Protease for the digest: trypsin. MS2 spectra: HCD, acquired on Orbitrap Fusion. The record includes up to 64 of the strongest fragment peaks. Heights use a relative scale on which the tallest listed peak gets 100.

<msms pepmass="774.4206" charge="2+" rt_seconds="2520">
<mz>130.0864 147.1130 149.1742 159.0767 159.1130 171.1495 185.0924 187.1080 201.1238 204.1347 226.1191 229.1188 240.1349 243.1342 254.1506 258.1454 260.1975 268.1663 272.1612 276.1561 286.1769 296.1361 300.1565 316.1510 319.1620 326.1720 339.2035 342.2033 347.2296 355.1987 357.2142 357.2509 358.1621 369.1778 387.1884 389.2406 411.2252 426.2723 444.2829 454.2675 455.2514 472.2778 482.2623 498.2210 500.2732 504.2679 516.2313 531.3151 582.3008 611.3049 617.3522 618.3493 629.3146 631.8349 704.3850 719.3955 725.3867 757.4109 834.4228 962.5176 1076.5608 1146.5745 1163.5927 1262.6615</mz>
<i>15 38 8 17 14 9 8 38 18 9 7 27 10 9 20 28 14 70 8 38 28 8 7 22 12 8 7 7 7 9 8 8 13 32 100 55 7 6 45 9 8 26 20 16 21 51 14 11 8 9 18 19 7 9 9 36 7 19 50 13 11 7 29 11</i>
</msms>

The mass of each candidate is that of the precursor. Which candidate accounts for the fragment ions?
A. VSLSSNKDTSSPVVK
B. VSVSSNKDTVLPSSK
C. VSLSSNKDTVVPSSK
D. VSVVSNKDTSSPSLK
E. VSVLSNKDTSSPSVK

D
Per candidate, the matched b and y ions number 2 for A, 6 for B, 2 for C, 17 for D and 5 for E.

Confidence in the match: 99%
Fragment annotation: 130.0864 = y1-NH3; 147.1130 = y1; 159.1130 = a2; 185.0924 = internal SP; 187.1080 = b2; 201.1238 = internal SL; 260.1975 = y2; 268.1663 = b3-H2O; 286.1769 = b3; 347.2296 = y3; 426.2723 = y4-H2O; 444.2829 = y4; 454.2675 = b5-H2O; 472.2778 = b5; 531.3151 = y5; 582.3008 = y11++; 618.3493 = y6; 631.8349 = y12++; 719.3955 = y7; 834.4228 = y8; 962.5176 = y9; 1076.5608 = y10; 1146.5745 = y11-NH3; 1163.5927 = y11; 1262.6615 = y12